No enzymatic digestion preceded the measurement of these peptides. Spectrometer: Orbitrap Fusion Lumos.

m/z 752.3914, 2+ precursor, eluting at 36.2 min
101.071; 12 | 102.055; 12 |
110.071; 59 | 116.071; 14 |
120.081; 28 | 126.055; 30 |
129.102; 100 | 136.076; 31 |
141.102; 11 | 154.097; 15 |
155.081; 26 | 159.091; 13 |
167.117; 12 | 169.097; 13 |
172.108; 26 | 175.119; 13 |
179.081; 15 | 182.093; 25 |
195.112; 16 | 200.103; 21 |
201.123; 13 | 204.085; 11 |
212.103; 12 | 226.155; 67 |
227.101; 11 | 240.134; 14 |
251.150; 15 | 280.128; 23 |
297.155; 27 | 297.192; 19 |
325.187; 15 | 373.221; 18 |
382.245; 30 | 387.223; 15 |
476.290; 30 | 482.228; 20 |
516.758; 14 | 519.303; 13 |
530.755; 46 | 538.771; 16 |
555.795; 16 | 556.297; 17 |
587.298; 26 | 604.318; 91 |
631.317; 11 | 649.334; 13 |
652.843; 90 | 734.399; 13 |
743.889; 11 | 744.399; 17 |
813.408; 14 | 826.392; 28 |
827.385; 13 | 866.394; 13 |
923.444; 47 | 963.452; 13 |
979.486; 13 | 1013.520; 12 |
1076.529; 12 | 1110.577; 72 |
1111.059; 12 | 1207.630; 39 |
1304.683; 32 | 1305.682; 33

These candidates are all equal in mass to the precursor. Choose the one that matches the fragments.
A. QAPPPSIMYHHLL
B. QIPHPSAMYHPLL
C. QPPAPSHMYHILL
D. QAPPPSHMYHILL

Select A (QAPPPSIMYHHLL). How many b and y ions does each candidate match? 12 for A, 0 for B, 3 for C and 9 for D.

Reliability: confident, 99%
Fragment ions:
101.071	a1+
110.071	imm. H
136.076	imm. Y
141.102	internal-AP-CO
167.117	internal-PP-CO
169.097	internal-AP
172.108	a2+
182.093	b2-H2O+
195.112	internal-PP
200.103	b2+
201.123	internal-SI
251.150	internal-HL
280.128	b3-NH3+
297.155	b3+
382.245	y3+
519.303	y4+
555.795	y9++
556.297	y9++ iso1
604.318	y10++
652.843	y11++
813.408	y6+
1013.520	y8+
1110.577	y9+
1207.630	y10+
1304.683	y11+
1305.682	y11+ iso1